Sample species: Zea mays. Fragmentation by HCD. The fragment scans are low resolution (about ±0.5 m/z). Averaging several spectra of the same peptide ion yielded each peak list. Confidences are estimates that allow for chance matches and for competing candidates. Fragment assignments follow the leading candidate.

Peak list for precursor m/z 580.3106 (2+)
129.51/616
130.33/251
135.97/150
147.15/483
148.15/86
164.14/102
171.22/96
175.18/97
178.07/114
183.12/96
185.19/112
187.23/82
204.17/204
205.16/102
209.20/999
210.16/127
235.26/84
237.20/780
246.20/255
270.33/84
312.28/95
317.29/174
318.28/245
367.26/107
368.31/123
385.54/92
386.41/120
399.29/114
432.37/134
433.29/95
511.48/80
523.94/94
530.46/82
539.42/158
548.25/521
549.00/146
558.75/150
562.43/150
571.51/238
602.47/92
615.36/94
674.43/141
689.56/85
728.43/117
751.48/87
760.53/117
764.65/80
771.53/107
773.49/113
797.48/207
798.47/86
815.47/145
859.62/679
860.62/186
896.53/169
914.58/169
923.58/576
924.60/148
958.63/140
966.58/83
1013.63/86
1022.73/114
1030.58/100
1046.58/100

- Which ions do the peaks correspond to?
  147.15  y1 +K
246.20  y2 +V
432.37  y4 +SV
602.47  y6 +GL
689.56  y7 +S
923.58  y9 +SM(ox)
1022.73  y10 +V
237.20  b2 +HV
615.36  b6
728.43  b7 +L
815.47  b8 +S
914.58  b9 +V
1013.63  b10 +V
797.48  b8-H2O
896.53  b9-H2O
209.20  a2
571.51  p-H2O++
798.47  b8-H2O iso1
924.60  y9 iso1

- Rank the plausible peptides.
  #1 HVSM(ox)SGLSVVK, probability 0.99

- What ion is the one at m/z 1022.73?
  The annotation at m/z 1022.73 is y10, which stands for the last 10 residues (VSMSGLSVVK), charge 1+.